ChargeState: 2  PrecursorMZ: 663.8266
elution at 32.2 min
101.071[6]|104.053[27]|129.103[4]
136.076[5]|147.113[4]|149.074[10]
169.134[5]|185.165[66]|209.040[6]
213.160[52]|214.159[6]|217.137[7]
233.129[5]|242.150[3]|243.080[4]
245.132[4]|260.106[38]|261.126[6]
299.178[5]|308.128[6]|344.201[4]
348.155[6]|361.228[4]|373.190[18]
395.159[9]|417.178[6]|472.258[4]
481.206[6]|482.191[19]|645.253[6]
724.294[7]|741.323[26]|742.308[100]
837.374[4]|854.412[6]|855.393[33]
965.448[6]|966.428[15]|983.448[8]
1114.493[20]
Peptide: no confident match

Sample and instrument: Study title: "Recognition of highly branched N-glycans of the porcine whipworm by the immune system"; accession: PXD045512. Origin (species): Trichuris suis. The study characterises N-glycans of the porcine whipworm Trichuris suis and tests their recognition by lectins, C-reactive protein and infected pig sera using a natural glycan microarray. The deposited LC-MS/MS run is a proteomic identification of a selected SDS-PAGE gel band from worm material. Digest: trypsin. These spectra were measured on Q Exactive.